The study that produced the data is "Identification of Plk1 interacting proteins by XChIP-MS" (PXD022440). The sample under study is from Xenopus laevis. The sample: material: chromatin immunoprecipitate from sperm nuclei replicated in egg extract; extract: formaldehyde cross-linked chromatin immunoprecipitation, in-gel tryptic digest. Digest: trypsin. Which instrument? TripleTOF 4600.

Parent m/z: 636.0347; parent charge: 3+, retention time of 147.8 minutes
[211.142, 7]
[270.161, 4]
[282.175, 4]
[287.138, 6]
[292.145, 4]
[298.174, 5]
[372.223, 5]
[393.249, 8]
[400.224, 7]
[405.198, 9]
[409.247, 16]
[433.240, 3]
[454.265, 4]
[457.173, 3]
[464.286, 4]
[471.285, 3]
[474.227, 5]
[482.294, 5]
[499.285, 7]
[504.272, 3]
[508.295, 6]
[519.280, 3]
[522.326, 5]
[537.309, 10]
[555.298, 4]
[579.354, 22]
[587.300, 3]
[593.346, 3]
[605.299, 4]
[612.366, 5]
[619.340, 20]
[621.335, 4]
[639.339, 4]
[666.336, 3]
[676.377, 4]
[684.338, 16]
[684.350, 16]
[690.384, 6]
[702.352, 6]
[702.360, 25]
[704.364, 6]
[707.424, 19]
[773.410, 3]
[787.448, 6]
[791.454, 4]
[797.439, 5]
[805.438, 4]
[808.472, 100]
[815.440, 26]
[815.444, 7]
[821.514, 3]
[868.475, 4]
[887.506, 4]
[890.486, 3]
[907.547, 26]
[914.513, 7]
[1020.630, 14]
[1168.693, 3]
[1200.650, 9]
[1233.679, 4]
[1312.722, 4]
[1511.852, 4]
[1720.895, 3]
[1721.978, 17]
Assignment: ALPISLGSM[Oxidation]LVTQGLVYK - very likely, 90%
Chemical formula: C87H148N20O25S
Calculated monoisotopic mass: 1905.0645 Da
Precursor error: +9.3 ppm
Cleavages seen: 10 of 17
Neutral mass: 1905.082 Da
Residues the ladder does not order: A1-L2, P3-I4, L6-M9, V16-K18
Fragment assignments: int(TQG) = 287.138, int(TQGL) = 400.224, y3 = 409.247, y8(2+) = 454.265, b5-18 = 464.286, b5 = 482.294, y4 = 522.326, y5 = 579.354, y11-17(2+) = 619.340, y6-17 = 690.384, y6 = 707.424, y7 = 808.472, b9-18 = 868.475, y8-17 = 890.486, y8 = 907.547, y9 = 1020.630, y14 = 1511.852, y16 = 1721.978